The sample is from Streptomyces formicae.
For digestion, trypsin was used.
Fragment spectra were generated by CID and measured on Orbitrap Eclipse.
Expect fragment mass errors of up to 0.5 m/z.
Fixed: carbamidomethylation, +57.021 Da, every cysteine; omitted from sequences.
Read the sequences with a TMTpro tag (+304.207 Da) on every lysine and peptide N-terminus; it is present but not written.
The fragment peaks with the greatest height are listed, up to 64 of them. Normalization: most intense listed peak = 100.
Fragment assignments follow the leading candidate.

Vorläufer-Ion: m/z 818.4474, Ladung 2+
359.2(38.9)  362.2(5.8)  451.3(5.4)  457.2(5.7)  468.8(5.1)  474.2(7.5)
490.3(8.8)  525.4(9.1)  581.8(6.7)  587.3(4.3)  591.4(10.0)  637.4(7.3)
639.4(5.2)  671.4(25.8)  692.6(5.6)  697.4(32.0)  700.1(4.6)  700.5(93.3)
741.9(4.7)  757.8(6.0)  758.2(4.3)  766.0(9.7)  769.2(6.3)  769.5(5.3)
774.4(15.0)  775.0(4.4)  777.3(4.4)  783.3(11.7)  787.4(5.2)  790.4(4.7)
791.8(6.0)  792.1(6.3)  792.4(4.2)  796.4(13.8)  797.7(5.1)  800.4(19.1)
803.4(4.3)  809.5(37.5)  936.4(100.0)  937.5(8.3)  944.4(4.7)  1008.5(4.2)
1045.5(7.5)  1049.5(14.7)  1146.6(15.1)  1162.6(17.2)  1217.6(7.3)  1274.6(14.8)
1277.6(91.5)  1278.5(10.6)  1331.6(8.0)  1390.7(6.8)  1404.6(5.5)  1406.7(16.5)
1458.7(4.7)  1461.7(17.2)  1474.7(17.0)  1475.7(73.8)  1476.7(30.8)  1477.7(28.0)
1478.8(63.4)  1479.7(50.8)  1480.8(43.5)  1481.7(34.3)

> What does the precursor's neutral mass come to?
1634.880 Da; that is (m/z − 1.00728) times 2.

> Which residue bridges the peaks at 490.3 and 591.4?
The gap comes to 101.1. The residue that fits is threonine (T), residue mass 101.0.

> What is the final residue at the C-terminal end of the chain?
Arginine (R)

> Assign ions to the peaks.
359.2 y_3+; 474.2 y_4+; 587.3 y_5+; 700.5 y_6+; 944.4 y_8+; 1045.5 y_9+; 1146.6 y_10+; 1217.6 y_11+; 1274.6 y_12+; 362.2 b_1+; 490.3 b_3+; 591.4 b_4+; 936.4 b_7+; 1049.5 b_8+; 1162.6 b_9+; 1277.6 b_10+; 1390.7 b_11+; 1461.7 b_12+; 457.2 y_4-NH3+; 803.4 b_6-H2O+; 809.5 prec-H2O++; 937.5 b_7+ isotope; 1278.5 b_10+ isotope

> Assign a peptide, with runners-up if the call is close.
GGATTEDLLDLAR [99%]

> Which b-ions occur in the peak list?
b1, b3, b4, b7, b8, b9, b10, b11 and b12.

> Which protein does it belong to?
UDP-N-acetylenolpyruvoylglucosamine reductase (murB, A0A291QDK7), residues 314 to 326.

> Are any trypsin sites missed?
No, none.

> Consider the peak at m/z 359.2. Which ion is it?
m/z 359.2 is assigned as y_3+, that is, the last 3 residues (LAR), charge 1+.